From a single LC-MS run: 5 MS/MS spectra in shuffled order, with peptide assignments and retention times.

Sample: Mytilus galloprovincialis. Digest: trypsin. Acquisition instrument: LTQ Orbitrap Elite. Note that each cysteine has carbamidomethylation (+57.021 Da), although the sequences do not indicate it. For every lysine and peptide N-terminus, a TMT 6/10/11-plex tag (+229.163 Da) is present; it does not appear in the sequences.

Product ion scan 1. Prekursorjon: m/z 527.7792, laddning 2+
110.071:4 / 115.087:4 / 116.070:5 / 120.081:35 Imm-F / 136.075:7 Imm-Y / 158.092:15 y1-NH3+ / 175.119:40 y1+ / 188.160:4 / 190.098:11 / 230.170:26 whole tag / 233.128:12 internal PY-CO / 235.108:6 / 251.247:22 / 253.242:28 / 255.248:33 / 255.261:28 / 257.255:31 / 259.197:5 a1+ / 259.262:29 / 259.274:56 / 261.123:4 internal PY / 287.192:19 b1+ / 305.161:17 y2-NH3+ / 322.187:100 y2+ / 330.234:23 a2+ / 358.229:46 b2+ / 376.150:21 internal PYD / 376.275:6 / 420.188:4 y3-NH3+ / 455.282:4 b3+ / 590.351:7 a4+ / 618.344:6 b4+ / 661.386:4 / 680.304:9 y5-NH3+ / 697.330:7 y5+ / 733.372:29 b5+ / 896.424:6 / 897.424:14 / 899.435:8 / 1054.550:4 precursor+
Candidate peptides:
1) GAPYDFR 99%
Retention time: 86.4 min

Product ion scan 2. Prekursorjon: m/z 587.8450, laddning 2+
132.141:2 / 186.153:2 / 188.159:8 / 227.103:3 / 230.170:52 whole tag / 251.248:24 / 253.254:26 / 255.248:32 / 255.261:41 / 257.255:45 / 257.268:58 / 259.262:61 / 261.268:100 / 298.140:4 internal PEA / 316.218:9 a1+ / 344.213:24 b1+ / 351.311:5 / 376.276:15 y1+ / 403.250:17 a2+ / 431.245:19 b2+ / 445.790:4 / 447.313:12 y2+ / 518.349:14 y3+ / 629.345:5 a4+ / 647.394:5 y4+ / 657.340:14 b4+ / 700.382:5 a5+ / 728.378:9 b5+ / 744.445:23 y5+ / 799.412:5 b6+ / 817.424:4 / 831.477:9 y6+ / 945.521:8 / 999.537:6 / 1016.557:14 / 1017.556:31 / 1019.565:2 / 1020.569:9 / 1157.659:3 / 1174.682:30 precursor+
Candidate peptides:
1) NSPEAAK 99%
Retention time: 52.1 min

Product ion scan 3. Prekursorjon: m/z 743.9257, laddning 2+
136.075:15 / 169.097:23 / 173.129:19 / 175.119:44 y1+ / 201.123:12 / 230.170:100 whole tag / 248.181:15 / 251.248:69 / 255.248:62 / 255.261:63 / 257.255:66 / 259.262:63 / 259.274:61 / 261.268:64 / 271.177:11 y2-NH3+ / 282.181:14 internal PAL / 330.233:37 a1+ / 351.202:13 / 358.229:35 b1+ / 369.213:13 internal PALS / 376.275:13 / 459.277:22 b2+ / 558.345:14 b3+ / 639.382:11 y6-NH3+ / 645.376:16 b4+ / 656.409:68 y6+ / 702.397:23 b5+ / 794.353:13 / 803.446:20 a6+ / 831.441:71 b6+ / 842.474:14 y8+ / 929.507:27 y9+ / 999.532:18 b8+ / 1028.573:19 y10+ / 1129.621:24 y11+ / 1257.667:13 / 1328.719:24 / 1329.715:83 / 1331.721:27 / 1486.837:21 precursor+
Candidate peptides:
1) QTVSGEPALSIR 99%
Retention time: 94.2 min

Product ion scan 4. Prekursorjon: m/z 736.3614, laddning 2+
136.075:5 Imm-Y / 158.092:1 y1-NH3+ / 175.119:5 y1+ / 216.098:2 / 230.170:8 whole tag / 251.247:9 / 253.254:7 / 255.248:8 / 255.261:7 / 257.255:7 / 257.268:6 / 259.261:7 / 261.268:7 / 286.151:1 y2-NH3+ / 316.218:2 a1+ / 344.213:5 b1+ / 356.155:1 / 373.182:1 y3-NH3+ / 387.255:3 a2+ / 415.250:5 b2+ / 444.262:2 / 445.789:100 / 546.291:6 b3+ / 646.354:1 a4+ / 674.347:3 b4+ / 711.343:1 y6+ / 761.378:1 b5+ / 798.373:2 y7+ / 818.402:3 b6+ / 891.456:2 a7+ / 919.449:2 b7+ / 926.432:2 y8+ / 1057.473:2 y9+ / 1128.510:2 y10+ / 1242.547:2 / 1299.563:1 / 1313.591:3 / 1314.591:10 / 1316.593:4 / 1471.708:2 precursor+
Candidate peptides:
1) NAMQSGTYSQR 99%
Retention time: 56.1 min

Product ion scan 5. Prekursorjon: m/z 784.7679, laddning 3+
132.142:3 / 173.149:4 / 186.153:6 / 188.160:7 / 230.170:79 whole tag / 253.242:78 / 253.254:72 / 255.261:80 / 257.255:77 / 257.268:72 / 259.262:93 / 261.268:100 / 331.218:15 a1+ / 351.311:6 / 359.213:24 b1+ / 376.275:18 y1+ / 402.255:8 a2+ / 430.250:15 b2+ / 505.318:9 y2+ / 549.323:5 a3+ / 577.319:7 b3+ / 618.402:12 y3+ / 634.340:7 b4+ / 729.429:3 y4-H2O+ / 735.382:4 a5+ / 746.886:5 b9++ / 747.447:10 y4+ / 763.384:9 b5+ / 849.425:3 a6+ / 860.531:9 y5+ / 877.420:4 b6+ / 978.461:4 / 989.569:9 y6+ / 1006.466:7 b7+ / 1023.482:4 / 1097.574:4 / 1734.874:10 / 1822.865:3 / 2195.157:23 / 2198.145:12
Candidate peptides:
1) EAFGENEKELELEK 99%
Retention time: 113.2 min